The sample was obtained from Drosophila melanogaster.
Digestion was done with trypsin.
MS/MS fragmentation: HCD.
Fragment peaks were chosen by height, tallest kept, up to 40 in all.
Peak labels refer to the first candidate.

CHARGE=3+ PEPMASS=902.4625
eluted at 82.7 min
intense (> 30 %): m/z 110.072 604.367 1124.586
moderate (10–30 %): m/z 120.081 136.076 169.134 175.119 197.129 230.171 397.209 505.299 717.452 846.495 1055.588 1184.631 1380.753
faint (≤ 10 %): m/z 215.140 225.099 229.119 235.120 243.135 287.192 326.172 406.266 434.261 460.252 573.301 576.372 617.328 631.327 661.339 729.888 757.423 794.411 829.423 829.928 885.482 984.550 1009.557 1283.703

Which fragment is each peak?
ion	m/z
y1 +R	175.12
b1 +[+229.1629]-G	287.19
b2 +F	434.26
b3 +A	505.30
b4 +V	604.37
b5 +I	717.45
b6 +E	846.50
b7 +Y	1009.56
b8 +D	1124.59
b9²⁺ +H	631.33
b13²⁺	829.42
y5-CH4SO	573.30
y7-CH4SO	757.42
y8-CH4SO	885.48
y9-CH4SO	984.55
y10-CH4SO	1055.59
y11-CH4SO	1184.63
y12-CH4SO	1283.70
y13-CH4SO	1380.75
a2	406.27
a4	576.37
internal PV-CO	169.13
internal PV	197.13
internal IE-CO	215.14
internal VE	229.12
internal HP	235.12
internal IE	243.14
internal PVE	326.17
internal PVEA	397.21
imm H	110.07
imm F	120.08
imm Y	136.08
whole tag	230.17
b13²⁺ 13C	829.93

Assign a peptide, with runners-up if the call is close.
[+229.1629]-GFAVIEYDHPVEAVQAISM[+15.9949]LDR (0.99)

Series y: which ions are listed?
y1.

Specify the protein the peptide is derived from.
FI21236p1 (rump, Q9VHC7), residues 273 to 294.